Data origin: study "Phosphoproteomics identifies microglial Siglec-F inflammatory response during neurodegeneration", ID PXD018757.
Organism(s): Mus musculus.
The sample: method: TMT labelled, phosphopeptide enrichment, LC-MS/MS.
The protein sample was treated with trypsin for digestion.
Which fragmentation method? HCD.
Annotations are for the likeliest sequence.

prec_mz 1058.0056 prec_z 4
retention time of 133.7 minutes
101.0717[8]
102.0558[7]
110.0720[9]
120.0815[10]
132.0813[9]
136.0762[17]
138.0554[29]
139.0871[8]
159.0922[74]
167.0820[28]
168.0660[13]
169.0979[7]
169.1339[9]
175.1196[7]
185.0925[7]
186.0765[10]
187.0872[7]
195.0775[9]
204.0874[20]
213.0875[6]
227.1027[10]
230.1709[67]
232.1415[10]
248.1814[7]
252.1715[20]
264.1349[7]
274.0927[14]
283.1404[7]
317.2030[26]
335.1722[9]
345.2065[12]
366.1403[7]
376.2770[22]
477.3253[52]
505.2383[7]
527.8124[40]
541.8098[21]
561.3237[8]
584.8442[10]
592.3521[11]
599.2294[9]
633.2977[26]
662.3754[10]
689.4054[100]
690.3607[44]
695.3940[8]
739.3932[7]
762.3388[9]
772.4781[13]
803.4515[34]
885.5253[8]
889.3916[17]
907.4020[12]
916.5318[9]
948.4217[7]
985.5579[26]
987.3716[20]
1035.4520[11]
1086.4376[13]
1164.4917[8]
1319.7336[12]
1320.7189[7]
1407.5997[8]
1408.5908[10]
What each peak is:
689.4054 → y4
230.1709 → intact tag
477.3253 → y2
690.3607 → b4
803.4515 → b5
985.5579 → b7-H3PO4
317.2030 → b1
376.2770 → y1
345.2065 → y4²⁺
592.3521 → y3
662.3754 → a4
120.0815 → imm. F
916.5318 → b6
885.5253 → y6
101.0717 → imm. Q
561.3237 → b3
102.0558 → imm. E
283.1404 → int(PGQ)
Call: (tmt)-SPFEIIS(ph)PPAS(ph)PPEMTGQRVPSAPGQES(ph)PVPDTK(tmt)
Probability: 50%
Other candidates: (tmt)-SPFEIIS(ph)PPAS(ph)PPEMTGQRVPS(ph)APGQESPVPDTK(tmt) - 10%; (tmt)-SPFEIIS(ph)PPASPPEMTGQRVPS(ph)APGQES(ph)PVPDTK(tmt) - 10%; (tmt)-SPFEIIS(ph)PPAS(ph)PPEMT(ph)GQRVPSAPGQESPVPDTK(tmt) - 10%
The fragments leave the site open.
Neutral mass: 4227.993 Da